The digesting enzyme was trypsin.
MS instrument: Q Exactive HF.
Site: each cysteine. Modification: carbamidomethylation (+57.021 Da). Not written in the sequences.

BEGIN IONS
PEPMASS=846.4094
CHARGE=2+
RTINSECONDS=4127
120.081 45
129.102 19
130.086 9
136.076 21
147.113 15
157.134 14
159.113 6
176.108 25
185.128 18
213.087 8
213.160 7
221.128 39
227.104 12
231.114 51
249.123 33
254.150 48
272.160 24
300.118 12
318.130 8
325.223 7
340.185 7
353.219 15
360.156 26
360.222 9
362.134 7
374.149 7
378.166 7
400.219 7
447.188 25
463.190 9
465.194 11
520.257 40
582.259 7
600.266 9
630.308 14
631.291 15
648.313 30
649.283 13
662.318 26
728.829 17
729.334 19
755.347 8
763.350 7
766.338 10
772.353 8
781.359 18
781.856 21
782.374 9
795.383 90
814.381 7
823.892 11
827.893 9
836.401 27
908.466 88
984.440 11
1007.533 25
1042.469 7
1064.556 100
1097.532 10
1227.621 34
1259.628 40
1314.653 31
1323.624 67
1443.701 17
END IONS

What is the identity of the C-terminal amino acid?
Lysine (K).

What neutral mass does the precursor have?
Take the m/z, subtract 1.00728, multiply what remains by 2, and you get 1690.804 Da.

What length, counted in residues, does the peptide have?
The peptide has 14 residues.

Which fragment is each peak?
1064.556  y9
795.383  y6
908.466  y7
231.114  b2-H2O
120.081  imm F
520.257  y4
221.128  a2
1227.621  y10
249.123  b2
1314.653  y11
648.313  y5
360.156  b3-H2O
447.188  b4-H2O
1007.533  y8
136.076  imm Y
129.102  y1-H2O
1443.701  y12
147.113  y1
631.291  y5-NH3
300.118  int TES-H2O
465.194  b4
766.338  b7-H2O
130.086  y1-NH3
360.222  y3
318.130  int TES
378.166  b3
374.149  int CNV
213.160  int VI

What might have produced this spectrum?
FTESYGVIFQCNVK, probability 99%

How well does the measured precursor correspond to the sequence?
The m/z calculates to 846.4085, so the error is +1.0 ppm.

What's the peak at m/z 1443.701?
The peak at m/z 1443.701 belongs to y12, i.e. the last 12 residues (ESYGVIFQCNVK), charge 1+.

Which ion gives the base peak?
The peak at m/z 1064.556 comes from y9, that is, the last 9 residues (GVIFQCNVK), charge 1+.

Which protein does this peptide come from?
Cuticlin-1 (A0A7M7H8Z0), residues 565 to 578 (not unique: other genes encoding it, 1).